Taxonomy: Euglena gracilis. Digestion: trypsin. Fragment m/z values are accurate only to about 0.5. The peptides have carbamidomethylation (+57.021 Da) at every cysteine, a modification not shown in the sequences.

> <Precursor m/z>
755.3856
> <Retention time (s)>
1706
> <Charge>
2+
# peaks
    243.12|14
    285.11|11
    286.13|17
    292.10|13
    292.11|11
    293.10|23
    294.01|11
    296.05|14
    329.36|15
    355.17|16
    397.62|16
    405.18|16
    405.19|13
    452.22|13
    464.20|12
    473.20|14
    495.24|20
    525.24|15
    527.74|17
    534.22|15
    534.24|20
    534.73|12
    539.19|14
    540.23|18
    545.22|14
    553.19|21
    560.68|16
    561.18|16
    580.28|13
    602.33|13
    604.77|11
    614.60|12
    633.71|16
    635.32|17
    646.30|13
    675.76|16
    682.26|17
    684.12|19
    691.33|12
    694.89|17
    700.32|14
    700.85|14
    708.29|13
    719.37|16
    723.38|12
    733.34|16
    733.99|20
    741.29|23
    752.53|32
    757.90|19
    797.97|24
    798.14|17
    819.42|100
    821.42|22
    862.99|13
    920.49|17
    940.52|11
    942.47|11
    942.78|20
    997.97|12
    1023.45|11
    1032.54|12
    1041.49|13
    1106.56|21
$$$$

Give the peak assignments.
292.10: b2
405.18: b3
534.24: y4
635.32: y5
691.33: b6
819.42: y7
920.49: y8

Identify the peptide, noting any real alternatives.
  YQIGQTPSTLM[Oxidation]VR: 99%

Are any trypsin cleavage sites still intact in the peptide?
Zero missed sites.

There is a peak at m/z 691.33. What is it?
That peak, m/z 691.33, is b6: the first 6 residues (YQIGQT), charge 1+.